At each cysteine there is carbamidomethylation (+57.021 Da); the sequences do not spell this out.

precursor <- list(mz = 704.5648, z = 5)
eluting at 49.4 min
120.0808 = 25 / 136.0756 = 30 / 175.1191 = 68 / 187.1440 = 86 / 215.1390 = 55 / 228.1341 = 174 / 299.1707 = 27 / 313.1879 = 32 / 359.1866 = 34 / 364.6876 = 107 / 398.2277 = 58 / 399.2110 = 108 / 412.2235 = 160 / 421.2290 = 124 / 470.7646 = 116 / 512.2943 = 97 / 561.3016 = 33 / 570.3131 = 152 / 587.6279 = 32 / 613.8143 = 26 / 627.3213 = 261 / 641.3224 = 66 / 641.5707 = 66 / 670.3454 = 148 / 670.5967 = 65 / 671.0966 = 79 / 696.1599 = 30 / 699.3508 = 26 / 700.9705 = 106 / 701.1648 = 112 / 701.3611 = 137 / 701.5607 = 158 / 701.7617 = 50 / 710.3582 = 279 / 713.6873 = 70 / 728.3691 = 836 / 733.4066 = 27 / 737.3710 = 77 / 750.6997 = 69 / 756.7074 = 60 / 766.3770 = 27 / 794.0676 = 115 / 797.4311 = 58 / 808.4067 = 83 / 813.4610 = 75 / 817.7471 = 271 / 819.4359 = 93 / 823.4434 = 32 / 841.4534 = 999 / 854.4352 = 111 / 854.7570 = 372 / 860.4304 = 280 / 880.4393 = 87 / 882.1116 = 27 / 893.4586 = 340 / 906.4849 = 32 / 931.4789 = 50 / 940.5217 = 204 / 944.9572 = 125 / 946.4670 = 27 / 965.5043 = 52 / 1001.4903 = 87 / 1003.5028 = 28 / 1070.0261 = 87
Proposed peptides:
1. RQNLDTIVQAIQHIEGTQEKQELEEEQRR (0.99)
Calculated mass: 3517.7873 Da | Explained intensity: 78% | Cleavages seen: 15 of 28 | Protein match: Transcription factor AP-4 (TFAP4, Q01664) | Location: 266-294 | Species: Homo sapiens | Residues whose order the peaks leave open: R1-N3, I11-Q12, G16-Q18, E19-E24, E25-R28
What each peak is:
120.0808 = 25 [?] / 136.0756 = 30 [?] / 175.1191 = 68 [y(1)] / 187.1440 = 86 [internal TI-CO] / 215.1390 = 55 [internal TI] / 228.1341 = 174 [internal NL] / 299.1707 = 27 [internal VQA] / 313.1879 = 32 [internal QAI] / 359.1866 = 34 [y(5)++] / 364.6876 = 107 [b(6)++] / 398.2277 = 58 [?] / 399.2110 = 108 [b(3)] / 412.2235 = 160 [b(7)-H2O++] / 421.2290 = 124 [b(7)++] / 470.7646 = 116 [b(8)++] / 512.2943 = 97 [b(4)] / 561.3016 = 33 [b(10)-H2O++] / 570.3131 = 152 [b(10)++] / 587.6279 = 32 [?] / 613.8143 = 26 [?] / 627.3213 = 261 [b(5)] / 641.3224 = 66 [?] / 641.5707 = 66 [?] / 670.3454 = 148 [?] / 670.5967 = 65 [?] / 671.0966 = 79 [?] / 696.1599 = 30 [?] / 699.3508 = 26 [y(5)-H2O] / 700.9705 = 106 [p-H2O^5] / 701.1648 = 112 [p-NH3^5] / 701.3611 = 137 [p-NH3^5 iso1] / 701.5607 = 158 [p-NH3^5 iso2] / 701.7617 = 50 [p-NH3^5 iso3] / 710.3582 = 279 [b(6)-H2O] / 713.6873 = 70 [y(17)+++] / 728.3691 = 836 [b(6)] / 733.4066 = 27 [?] / 737.3710 = 77 [y(11)++] / 750.6997 = 69 [?] / 756.7074 = 60 [?] / 766.3770 = 27 [?] / 794.0676 = 115 [y(19)+++] / 797.4311 = 58 [?] / 808.4067 = 83 [?] / 813.4610 = 75 [a(7)] / 817.7471 = 271 [y(20)+++] / 819.4359 = 93 [?] / 823.4434 = 32 [b(7)-H2O] / 841.4534 = 999 [b(7)] / 854.4352 = 111 [?] / 854.7570 = 372 [?] / 860.4304 = 280 [y(21)+++] / 880.4393 = 87 [y(14)++] / 882.1116 = 27 [?] / 893.4586 = 340 [y(22)+++] / 906.4849 = 32 [?] / 931.4789 = 50 [?] / 940.5217 = 204 [b(8)] / 944.9572 = 125 [y(15)++] / 946.4670 = 27 [?] / 965.5043 = 52 [?] / 1001.4903 = 87 [y(16)++] / 1003.5028 = 28 [?] / 1070.0261 = 87 [y(17)++]

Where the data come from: The sample originates from Homo sapiens. Frag. method: HCD.